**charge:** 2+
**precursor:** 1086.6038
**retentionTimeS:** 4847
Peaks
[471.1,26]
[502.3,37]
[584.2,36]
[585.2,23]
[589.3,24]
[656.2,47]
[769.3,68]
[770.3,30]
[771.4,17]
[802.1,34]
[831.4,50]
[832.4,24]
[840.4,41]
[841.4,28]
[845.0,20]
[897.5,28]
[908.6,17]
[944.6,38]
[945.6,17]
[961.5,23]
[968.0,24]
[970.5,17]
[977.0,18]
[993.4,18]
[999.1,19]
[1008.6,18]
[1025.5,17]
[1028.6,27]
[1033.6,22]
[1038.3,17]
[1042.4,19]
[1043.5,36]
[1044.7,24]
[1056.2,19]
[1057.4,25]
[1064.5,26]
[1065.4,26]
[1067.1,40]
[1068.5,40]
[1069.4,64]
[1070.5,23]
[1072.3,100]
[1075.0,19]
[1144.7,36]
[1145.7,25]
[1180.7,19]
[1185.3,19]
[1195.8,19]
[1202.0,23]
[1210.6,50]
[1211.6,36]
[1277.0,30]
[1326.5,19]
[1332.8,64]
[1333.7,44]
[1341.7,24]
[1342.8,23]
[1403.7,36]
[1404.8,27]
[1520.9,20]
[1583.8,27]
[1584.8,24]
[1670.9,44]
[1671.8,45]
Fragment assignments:
502.3 y4
589.3 y5 +S
831.4 y7 +EL
944.6 y8 +L
1043.5 y9 +V
1144.7 y10 +T
1332.8 y12 +GM
1403.7 y13 +A
908.6 y17 2+
585.2 b5
656.2 b6 +A
769.3 b7 +I
840.4 b8 +A
897.5 b9 +G
1028.6 b10 +M
1341.7 b13 +TVL
1583.8 b15 +EL
1670.9 b16 +S
1025.5 y9-H2O
1210.6 b12-H2O
770.3 b7 isotope
832.4 y7 isotope
841.4 b8 isotope
945.6 y8 isotope
1044.7 y9 isotope
1145.7 y10 isotope
1211.6 b12-H2O isotope
1333.7 y12 isotope
1342.8 b13 isotope
1404.8 y13 isotope
1584.8 b15 isotope
1671.8 b16 isotope
Candidate: [Carbamyl]-AEILDAIAGMTVLELSELIK, probable
Mods: carbamylation on the N-terminus | Calculated mass: 2171.1759 Da | Precursor mass error: +7.9 ppm | Share of listed intensity explained: 56% | Bonds covered: 12 of 19 | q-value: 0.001 | Taxon: Acidithiobacillus caldus | Precursor neutral mass: 2171.193 Da | Order taken from the database: A1-I3, L4-D5, E14-L15, E17-K20

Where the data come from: Sample source (organism): Acidithiobacillus caldus. Sample conditions: strain: DSM 8584; genome: GCF_000175575.2; setting: axenic continuous culture, 38 °C; medium: Mackintosh basal salt medium with 5 mM potassium tetrathionate, pH 2.0. Peptides were generated by digestion with trypsin. The fragmentation method was CID, and the measurements were made on LTQ Orbitrap Elite. Expect fragment mass errors of up to 0.5 m/z.